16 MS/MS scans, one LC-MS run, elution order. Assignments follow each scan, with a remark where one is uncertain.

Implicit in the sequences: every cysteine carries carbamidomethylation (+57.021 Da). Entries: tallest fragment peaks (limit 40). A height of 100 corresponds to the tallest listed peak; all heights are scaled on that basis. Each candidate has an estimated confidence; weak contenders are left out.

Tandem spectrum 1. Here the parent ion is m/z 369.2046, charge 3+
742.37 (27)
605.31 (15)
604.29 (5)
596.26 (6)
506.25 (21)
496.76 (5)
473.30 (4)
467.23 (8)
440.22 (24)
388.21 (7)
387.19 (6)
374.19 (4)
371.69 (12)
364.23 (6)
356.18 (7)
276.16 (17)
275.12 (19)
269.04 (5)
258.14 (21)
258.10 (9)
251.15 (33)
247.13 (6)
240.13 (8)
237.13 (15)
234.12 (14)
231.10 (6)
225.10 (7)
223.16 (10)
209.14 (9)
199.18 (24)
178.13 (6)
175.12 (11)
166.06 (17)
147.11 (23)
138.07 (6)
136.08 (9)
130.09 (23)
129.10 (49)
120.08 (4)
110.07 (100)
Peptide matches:
1) LLHHVTEEK [0.99]
Calculated mass: 1104.5928 Da | Matched intensity: 79% | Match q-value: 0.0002 | Observed mass: 1104.592 Da | Stretches of unproven order: T6-E7
Labelled peaks: {"110.07": "imm. H", "129.10": "y_1-H2O+", "130.09": "y_1-NH3+", "147.11": "y_1+", "199.18": "a_2+", "209.14": "internal HV-CO", "231.10": "internal TE", "237.13": "internal HV", "247.13": "internal HH-CO", "251.15": "b_4++", "258.14": "y_2-H2O+", "275.12": "internal HH", "276.16": "y_2+", "364.23": "b_3+", "371.69": "y_6++", "374.19": "internal HHV", "387.19": "y_3-H2O+", "388.21": "internal LHH", "440.22": "y_7++", "467.23": "internal HVTE", "496.76": "y_8++", "506.25": "y_4+", "605.31": "y_5+", "742.37": "y_6+"}

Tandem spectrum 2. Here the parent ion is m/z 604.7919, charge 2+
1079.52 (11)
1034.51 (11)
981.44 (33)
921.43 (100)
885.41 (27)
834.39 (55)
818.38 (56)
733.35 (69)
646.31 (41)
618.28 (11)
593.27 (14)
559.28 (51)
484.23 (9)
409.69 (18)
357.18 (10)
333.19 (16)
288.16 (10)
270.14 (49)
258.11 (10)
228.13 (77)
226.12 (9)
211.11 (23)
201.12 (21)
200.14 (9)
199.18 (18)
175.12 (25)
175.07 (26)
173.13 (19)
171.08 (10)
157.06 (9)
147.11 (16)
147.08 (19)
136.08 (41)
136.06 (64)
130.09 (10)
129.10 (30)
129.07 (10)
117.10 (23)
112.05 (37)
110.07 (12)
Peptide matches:
1) SSLSTSSPESAR [0.99]
Calculated mass: 1207.5681 Da | Matched intensity: 48% | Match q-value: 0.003 | Observed mass: 1207.569 Da | Stretches of unproven order: P8-E9, S10-A11
Labelled peaks: {"147.08": "a_2+", "157.06": "b_2-H2O+", "173.13": "internal SL-CO", "175.07": "b_2+", "175.12": "y_1+", "201.12": "internal SL", "270.14": "b_3-H2O+", "288.16": "b_3+", "333.19": "y_3+", "357.18": "b_4-H2O+", "559.28": "y_5+", "646.31": "y_6+", "733.35": "y_7+", "834.39": "y_8+", "921.43": "y_9+", "1034.51": "y_10+"}

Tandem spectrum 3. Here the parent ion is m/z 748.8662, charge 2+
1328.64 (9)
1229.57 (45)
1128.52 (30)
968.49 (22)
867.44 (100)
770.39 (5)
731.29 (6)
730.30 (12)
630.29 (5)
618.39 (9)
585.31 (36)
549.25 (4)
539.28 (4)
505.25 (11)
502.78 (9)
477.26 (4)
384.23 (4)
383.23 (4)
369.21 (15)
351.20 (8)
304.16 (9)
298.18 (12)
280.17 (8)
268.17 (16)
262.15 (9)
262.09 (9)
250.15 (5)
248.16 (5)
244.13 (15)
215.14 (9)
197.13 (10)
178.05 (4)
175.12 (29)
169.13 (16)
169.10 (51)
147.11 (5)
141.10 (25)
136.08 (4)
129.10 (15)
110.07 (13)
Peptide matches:
1) APVTCTPGQPGQQR [0.99]
Calculated mass: 1495.7202 Da | Matched intensity: 75% | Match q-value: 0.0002 | Observed mass: 1495.718 Da | Stretches of unproven order: A1-P2, G8-Q9, P10-Q13
Labelled peaks: {"141.10": "a_2+", "169.10": "b_2+", "169.13": "internal PV-CO", "175.12": "y_1+", "197.13": "internal PV", "250.15": "b_3-H2O+", "262.09": "internal TC", "268.17": "b_3+", "280.17": "internal PVT-H2O", "298.18": "internal PVT", "351.20": "b_4-H2O+", "369.21": "b_4+", "585.31": "y_5+", "630.29": "b_6+", "770.39": "y_7+", "867.44": "y_8+", "968.49": "y_9+", "1128.52": "y_10+", "1229.57": "y_11+", "1328.64": "y_12+"}

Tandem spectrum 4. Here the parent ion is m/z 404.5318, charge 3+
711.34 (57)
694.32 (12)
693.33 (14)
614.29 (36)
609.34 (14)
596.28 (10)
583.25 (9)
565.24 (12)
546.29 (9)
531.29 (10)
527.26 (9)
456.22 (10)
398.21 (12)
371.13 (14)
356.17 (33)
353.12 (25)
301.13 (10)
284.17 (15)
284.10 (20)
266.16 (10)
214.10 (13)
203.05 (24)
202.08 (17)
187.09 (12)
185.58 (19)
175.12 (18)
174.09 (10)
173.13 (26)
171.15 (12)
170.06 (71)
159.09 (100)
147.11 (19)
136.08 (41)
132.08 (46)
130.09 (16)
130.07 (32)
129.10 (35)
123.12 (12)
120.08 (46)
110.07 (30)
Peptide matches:
1) WNSLPSENHK [0.99]
Calculated mass: 1210.5731 Da | Matched intensity: 52% | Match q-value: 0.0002 | Observed mass: 1210.574 Da | Stretches of unproven order: W1-N2, S3-L4
Labelled peaks: {"110.07": "imm. H", "129.10": "y_1-H2O+", "130.09": "y_1-NH3+", "147.11": "y_1+", "159.09": "imm. W", "174.09": "internal NS-CO", "202.08": "internal NS", "266.16": "y_2-H2O+", "284.10": "b_2-NH3+", "284.17": "y_2+", "301.13": "b_2+", "356.17": "y_6++", "371.13": "b_3-NH3+", "398.21": "y_3+", "527.26": "y_4+", "565.24": "internal PSENH", "596.28": "y_5-H2O+", "614.29": "y_5+", "693.33": "y_6-H2O+", "694.32": "y_6-NH3+", "711.34": "y_6+"}

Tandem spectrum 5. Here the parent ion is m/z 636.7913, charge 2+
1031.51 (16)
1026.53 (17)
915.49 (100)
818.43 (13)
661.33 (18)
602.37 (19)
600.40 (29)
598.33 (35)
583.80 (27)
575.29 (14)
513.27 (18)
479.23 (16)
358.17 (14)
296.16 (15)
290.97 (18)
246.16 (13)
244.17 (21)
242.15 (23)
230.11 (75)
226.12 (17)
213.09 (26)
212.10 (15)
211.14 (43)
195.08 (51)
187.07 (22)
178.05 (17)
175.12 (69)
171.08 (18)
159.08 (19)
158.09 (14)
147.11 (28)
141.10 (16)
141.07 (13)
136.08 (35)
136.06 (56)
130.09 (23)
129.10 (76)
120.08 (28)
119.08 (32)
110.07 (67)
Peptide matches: unidentified
Observed mass: 1271.568 Da

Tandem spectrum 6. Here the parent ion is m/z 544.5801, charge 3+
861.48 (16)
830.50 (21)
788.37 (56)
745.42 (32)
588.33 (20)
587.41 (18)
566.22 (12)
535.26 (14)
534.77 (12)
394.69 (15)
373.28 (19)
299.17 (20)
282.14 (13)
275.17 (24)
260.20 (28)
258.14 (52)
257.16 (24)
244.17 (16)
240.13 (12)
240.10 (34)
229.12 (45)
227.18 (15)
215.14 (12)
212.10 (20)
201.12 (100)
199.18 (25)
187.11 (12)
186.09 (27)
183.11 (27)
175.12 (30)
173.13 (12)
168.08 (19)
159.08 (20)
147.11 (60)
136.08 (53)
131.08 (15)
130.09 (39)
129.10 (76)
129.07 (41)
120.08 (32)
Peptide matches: no confident match
Observed mass: 1630.718 Da

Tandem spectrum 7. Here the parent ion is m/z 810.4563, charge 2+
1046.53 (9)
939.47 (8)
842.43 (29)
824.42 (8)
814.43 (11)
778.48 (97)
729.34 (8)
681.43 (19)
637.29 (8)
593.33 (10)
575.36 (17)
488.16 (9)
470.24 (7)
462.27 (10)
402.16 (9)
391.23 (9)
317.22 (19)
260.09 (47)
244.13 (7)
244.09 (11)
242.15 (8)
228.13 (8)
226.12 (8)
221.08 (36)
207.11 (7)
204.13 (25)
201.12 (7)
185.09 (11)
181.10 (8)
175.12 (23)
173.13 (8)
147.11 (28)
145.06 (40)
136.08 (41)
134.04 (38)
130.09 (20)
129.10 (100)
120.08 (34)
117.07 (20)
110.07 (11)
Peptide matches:
1) KINEDEIPPPVALGK [0.90]
Calculated mass: 1618.8930 Da | Matched intensity: 51% | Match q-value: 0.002 | Observed mass: 1618.898 Da | Stretches of unproven order: K1-E6, P9-A12
Labelled peaks: {"129.10": "y_1-H2O+", "130.09": "y_1-NH3+", "147.11": "y_1+", "204.13": "y_2+", "242.15": "internal ALG", "317.22": "y_3+", "391.23": "internal PPPV", "462.27": "internal PPPVA", "470.24": "b_8++", "575.36": "internal PPPVAL", "681.43": "y_7+", "729.34": "b_6+", "778.48": "y_8+", "814.43": "a_7+", "824.42": "b_7-H2O+", "842.43": "b_7+", "939.47": "b_8+"}

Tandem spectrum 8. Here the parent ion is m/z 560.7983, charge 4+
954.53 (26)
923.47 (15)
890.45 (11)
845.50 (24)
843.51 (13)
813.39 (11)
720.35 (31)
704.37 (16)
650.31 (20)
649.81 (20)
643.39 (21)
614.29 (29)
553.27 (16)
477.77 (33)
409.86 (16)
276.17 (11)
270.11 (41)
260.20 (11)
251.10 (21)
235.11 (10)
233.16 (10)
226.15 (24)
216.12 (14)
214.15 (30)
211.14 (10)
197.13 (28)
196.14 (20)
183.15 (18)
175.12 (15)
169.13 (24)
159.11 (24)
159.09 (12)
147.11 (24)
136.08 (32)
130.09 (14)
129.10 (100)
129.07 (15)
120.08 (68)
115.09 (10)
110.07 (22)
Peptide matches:
1) SQSHLPYFTPKPPQDSAVIK [0.90]
Calculated mass: 2239.1637 Da | Matched intensity: 39% | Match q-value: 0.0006 | Observed mass: 2239.164 Da | Stretches of unproven order: S1-L5, P6-Y7, F8-K11, P12-V18
Labelled peaks: {"110.07": "imm. H", "120.08": "imm. F", "129.10": "y_1-H2O+", "130.09": "y_1-NH3+", "136.08": "imm. Y", "147.11": "y_1+", "260.20": "y_2+", "477.77": "y_9++", "553.27": "b_5+", "813.39": "b_7+", "954.53": "y_9+"}

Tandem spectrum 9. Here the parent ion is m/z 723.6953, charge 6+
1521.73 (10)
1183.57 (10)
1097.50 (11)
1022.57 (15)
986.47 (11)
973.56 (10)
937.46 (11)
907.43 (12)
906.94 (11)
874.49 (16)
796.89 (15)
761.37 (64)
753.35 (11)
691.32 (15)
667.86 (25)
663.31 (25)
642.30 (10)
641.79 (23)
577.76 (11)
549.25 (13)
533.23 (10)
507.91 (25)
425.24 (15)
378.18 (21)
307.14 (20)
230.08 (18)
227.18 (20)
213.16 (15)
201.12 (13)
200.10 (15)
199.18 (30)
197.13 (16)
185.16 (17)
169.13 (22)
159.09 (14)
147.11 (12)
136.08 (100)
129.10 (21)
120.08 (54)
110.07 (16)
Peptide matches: unidentified
Observed mass: 4336.128 Da

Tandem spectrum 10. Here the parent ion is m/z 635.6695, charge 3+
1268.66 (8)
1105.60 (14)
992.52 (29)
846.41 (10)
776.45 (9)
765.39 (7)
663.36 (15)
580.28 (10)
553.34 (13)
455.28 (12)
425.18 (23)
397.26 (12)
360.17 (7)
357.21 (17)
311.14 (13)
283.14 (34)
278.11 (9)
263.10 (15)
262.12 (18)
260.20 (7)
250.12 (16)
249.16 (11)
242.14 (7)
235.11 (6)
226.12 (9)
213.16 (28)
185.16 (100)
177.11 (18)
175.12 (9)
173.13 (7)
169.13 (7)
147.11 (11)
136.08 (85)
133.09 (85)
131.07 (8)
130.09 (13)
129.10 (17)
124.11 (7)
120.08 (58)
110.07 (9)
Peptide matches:
1) VIYFNYLSELHEHLK [0.99]
Calculated mass: 1903.9832 Da | Matched intensity: 68% | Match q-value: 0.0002 | Observed mass: 1903.987 Da | Stretches of unproven order: V1-I2, F4-N5, S8-E9, H11-E12
Labelled peaks: {"110.07": "imm. H", "120.08": "imm. F", "129.10": "y_1-H2O+", "130.09": "y_1-NH3+", "136.08": "imm. Y", "147.11": "y_1+", "185.16": "a_2+", "213.16": "b_2+", "250.12": "internal NY-CO", "260.20": "y_2+", "262.12": "internal FN", "278.11": "internal NY", "283.14": "internal YF-CO", "311.14": "internal YF", "397.26": "y_3+", "425.18": "internal YFN", "663.36": "y_5+", "765.39": "y_12++", "776.45": "y_6+", "992.52": "y_8+", "1105.60": "y_9+", "1268.66": "y_10+"}

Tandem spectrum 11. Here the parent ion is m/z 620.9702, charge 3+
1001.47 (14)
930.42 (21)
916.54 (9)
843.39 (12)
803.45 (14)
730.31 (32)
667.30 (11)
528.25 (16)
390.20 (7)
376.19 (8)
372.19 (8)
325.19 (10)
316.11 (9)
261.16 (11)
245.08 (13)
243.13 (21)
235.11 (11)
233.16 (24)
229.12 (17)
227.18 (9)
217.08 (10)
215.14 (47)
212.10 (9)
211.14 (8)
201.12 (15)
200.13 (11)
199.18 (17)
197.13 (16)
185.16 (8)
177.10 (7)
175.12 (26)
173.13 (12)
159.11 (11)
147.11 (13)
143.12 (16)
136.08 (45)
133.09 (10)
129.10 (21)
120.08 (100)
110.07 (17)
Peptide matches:
1) ELFILDEASLSDTHDR [0.99]
Calculated mass: 1859.8901 Da | Matched intensity: 66% | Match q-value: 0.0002 | Observed mass: 1859.889 Da | Stretches of unproven order: E1-L2, I4-E7, S11-D12, T13-D15
Labelled peaks: {"110.07": "imm. H", "120.08": "imm. F", "173.13": "internal SL-CO", "175.12": "y_1+", "199.18": "internal IL-CO", "201.12": "internal SL", "215.14": "a_2+", "217.08": "internal DT", "227.18": "internal IL", "229.12": "internal LD", "233.16": "internal LF-CO", "243.13": "b_2+", "245.08": "internal DE", "261.16": "internal LF", "316.11": "internal DEA", "372.19": "b_3-H2O+", "390.20": "b_3+", "528.25": "y_4+", "730.31": "y_6+", "843.39": "y_7+", "930.42": "y_8+", "1001.47": "y_9+"}

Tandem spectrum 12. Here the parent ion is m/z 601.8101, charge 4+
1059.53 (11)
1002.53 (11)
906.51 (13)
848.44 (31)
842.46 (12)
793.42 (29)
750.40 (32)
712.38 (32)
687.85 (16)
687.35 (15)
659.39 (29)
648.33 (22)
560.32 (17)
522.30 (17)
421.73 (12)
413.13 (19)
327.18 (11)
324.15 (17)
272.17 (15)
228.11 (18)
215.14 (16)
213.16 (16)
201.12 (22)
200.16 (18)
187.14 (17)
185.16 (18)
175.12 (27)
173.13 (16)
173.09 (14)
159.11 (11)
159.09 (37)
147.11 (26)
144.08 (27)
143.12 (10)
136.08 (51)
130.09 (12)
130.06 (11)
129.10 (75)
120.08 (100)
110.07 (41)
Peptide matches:
1) WHEETGLKPPWHLGVDSLFR [0.90]
Calculated mass: 2403.2124 Da | Matched intensity: 33% | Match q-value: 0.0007 | Observed mass: 2403.211 Da | Stretches of unproven order: W1-H2, E3-K8, P9-H12, G14-D16, S17-F19
Labelled peaks: {"110.07": "imm. H", "120.08": "imm. F", "159.09": "imm. W", "175.12": "y_1+", "324.15": "b_2+", "522.30": "y_4+", "712.38": "y_12++", "793.42": "y_7+", "906.51": "y_8+"}

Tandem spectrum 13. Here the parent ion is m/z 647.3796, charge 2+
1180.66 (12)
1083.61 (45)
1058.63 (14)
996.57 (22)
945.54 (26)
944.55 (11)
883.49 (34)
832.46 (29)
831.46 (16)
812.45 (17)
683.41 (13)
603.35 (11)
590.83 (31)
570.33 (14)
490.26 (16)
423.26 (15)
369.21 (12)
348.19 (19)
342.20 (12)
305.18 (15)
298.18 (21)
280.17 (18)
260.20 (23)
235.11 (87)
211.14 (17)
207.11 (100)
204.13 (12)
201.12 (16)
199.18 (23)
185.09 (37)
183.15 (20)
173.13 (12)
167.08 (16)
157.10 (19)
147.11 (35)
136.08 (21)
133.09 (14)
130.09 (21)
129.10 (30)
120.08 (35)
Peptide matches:
1) IPSLAELFYLK [0.99]
Calculated mass: 1292.7380 Da | Matched intensity: 58% | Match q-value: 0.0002 | Observed mass: 1292.745 Da | Stretches of unproven order: none
Labelled peaks: {"120.08": "imm. F", "129.10": "y_1-H2O+", "130.09": "y_1-NH3+", "136.08": "imm. Y", "147.11": "y_1+", "157.10": "internal PS-CO", "167.08": "internal PS-H2O", "173.13": "internal SL-CO", "183.15": "a_2+", "185.09": "internal PS", "201.12": "internal SL", "211.14": "b_2+", "260.20": "y_2+", "280.17": "b_3-H2O+", "298.18": "b_3+", "369.21": "internal PSLA", "423.26": "y_3+", "570.33": "y_4+", "590.83": "y_10++", "683.41": "y_5+", "812.45": "y_6+", "883.49": "y_7+", "996.57": "y_8+", "1083.61": "y_9+", "1180.66": "y_10+"}

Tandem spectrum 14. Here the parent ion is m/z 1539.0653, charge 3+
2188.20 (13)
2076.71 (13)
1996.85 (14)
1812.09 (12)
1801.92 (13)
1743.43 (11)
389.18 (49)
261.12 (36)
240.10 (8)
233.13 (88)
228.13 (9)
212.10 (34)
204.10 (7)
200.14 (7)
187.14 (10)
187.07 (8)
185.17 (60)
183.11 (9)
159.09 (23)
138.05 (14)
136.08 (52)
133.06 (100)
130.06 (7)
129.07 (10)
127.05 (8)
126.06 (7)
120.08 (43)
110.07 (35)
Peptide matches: none found
Observed mass: 4614.174 Da

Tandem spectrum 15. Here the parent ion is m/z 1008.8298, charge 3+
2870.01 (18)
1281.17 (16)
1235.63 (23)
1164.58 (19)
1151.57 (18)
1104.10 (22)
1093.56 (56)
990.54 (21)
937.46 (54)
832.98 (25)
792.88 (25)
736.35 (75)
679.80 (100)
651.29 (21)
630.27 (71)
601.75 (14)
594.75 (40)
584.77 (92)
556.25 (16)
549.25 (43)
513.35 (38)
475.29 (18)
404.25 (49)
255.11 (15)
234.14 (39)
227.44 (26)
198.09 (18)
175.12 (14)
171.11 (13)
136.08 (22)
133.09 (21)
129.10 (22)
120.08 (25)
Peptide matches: unknown
Observed mass: 3023.468 Da

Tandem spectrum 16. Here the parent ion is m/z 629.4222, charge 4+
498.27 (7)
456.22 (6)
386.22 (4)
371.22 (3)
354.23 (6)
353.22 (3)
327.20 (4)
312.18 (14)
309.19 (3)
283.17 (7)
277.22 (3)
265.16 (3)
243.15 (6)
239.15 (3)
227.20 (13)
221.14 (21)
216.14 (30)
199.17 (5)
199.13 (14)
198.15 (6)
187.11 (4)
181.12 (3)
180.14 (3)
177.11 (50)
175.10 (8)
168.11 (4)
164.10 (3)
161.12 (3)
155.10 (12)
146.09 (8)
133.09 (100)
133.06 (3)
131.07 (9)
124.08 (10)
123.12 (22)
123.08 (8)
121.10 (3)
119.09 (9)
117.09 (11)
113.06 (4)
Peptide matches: no reliable match
Observed mass: 2513.660 Da

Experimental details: Sample organism: Homo sapiens. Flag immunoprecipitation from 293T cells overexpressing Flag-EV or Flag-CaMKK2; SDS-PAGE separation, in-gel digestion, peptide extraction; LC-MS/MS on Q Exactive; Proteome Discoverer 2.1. Experimental condition: strain: HEK293T; material: cells; genotype: Flag empty vector; treatment: pull-down control (Flag empty vector); extract: anti-Flag immunoprecipitate. Enzyme used for proteolysis: trypsin. Instrument: Q Exactive; fragmentation: HCD.